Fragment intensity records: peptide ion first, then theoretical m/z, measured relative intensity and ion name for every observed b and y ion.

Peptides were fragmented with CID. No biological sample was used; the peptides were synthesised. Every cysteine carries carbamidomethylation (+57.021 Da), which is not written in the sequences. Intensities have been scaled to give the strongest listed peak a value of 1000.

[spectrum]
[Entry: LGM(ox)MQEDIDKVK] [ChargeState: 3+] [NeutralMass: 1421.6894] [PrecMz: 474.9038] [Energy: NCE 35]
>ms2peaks
147.113 | 20 "y1"
171.113 | 40 "b2"
187.642 | 30 "y3++"
245.155 | 30 "y4++"
246.181 | 10 "y2"
301.697 | 50 "y5++"
318.148 | 30 "b3"
359.211 | 70 "y6++"
374.276 | 30 "y3"
423.732 | 40 "y7++"
449.189 | 30 "b4"
487.761 | 20 "y8++"
489.303 | 110 "y4"
553.282 | 220 "y9++"
577.247 | 40 "b5"
589.265 | 20 "b10++"
602.387 | 60 "y5"
626.799 | 500 "y10++"
638.799 | 30 "b11++"
655.310 | 1000 "y11++"
706.290 | 20 "b6"
717.414 | 60 "y6"
821.317 | 70 "b7"
846.457 | 30 "y7"
1049.428 | 20 "b9"

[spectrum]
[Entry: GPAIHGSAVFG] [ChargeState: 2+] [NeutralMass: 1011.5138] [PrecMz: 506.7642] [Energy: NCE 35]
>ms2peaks
223.108 | 410 "y2"
322.176 | 20 "y3"
339.203 | 20 "b4"
393.213 | 10 "y4"
395.714 | 70 "b9++"
469.248 | 700 "b10++"
476.262 | 60 "b5"
478.253 | 20 "y10++"
537.267 | 30 "y6"
620.315 | 30 "b7"
674.326 | 60 "y7"
691.352 | 60 "b8"
790.421 | 1000 "b9"
858.447 | 10 "y9"

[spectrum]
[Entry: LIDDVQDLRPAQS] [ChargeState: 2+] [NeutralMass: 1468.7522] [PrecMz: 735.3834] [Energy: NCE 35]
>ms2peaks
234.108 | 20 "y2"
402.198 | 450 "y4"
457.229 | 10 "b4"
457.738 | 20 "y8++"
534.788 | 20 "b9++"
556.298 | 40 "b5"
558.299 | 310 "y5"
564.786 | 10 "y10++"
618.833 | 30 "b11++"
622.299 | 10 "y11++"
671.383 | 110 "y6"
678.841 | 40 "y12++"
682.862 | 350 "b12++"
684.356 | 50 "b6"
786.410 | 70 "y7"
799.383 | 90 "b7"
912.467 | 130 "b8"
914.469 | 50 "y8"
1068.568 | 1000 "b9"
1165.621 | 10 "b10"
1236.658 | 50 "b11"

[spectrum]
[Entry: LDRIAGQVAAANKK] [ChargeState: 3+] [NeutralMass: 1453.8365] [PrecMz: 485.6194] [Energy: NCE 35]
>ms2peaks
147.113 | 20 "y1"
229.118 | 20 "b2"
266.166 | 60 "y5++"
275.208 | 20 "y2"
285.174 | 20 "b5++"
301.685 | 260 "y6++"
313.685 | 20 "b6++"
351.219 | 130 "y7++"
377.714 | 170 "b7++"
389.251 | 80 "y3"
415.248 | 30 "y8++"
427.248 | 180 "b8++"
443.759 | 60 "y9++"
460.288 | 280 "y4"
462.767 | 80 "b9++"
479.277 | 10 "y10++"
498.303 | 90 "b4"
531.325 | 740 "y5"
533.804 | 40 "b11++"
535.819 | 30 "y11++"
569.341 | 140 "b5"
590.825 | 20 "b12++"
602.362 | 1000 "y6"
613.870 | 50 "y12++"
626.362 | 80 "b6"
654.873 | 70 "b13++"
671.383 | 80 "y13++"
701.430 | 240 "y7"
754.421 | 540 "b7"
853.489 | 170 "b8"
924.526 | 40 "b9"

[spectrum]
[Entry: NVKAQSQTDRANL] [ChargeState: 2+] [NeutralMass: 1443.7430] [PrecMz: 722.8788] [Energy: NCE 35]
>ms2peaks
214.119 | 20 "b2"
342.214 | 30 "b3"
413.251 | 80 "b4"
473.283 | 190 "y4"
541.309 | 80 "b5"
564.791 | 50 "b10++"
588.310 | 60 "y5"
600.310 | 160 "b11++"
616.323 | 1000 "y11++"
628.341 | 30 "b6"
657.331 | 480 "b12++"
665.857 | 270 "y12++"
689.358 | 110 "y6"
756.400 | 30 "b7"
817.416 | 90 "y7"
857.448 | 30 "b8"
904.448 | 290 "y8"
972.474 | 140 "b9"
1032.507 | 280 "y9"
1103.544 | 580 "y10"
1128.576 | 20 "b10"
1199.613 | 20 "b11"
1231.639 | 100 "y11"